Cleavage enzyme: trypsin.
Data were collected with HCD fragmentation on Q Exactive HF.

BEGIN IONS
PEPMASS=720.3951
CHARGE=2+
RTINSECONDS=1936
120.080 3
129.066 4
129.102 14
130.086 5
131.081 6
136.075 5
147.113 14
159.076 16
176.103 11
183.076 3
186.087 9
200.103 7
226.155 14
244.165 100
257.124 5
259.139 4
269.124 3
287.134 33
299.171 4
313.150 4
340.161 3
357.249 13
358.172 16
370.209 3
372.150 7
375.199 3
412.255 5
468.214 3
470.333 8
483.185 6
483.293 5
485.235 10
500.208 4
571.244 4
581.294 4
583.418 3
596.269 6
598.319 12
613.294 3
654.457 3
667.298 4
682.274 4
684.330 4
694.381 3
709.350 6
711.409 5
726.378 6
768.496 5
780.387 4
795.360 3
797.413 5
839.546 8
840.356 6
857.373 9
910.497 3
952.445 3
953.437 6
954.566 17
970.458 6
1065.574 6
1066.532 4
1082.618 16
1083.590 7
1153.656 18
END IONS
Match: TGQAQDANAILIPK
ID confidence: 99%
Competing matches: none in contention
Modifications: none
Formula: C62H106N18O21
Mass error: -1.6 ppm
Intensity explained: 69%
Neutral mass: 1438.776 Da
Fragment annotation: 129.102 [y1-H2O]; 130.086 [y1-NH3]; 131.081 [a2]; 147.113 [y1]; 159.076 [b2]; 186.087 [internal GQ]; 200.103 [internal QA]; 226.155 [y2-H2O]; 244.165 [y2]; 257.124 [internal GQA]; 259.139 [a3]; 269.124 [b3-H2O]; 287.134 [b3]; 299.171 [internal NAI]; 340.161 [b4-H2O]; 357.249 [y3]; 358.172 [b4]; 370.209 [internal ANAI]; 372.150 [internal DANA]; 412.255 [internal NAIL]; 470.333 [y4]; 583.418 [y5]; 654.457 [y6]; 768.496 [y7]; 857.373 [b9]; 952.445 [b10-H2O]; 953.437 [b10-NH3]; 954.566 [y9]; 970.458 [b10]; 1082.618 [y10]; 1153.656 [y11]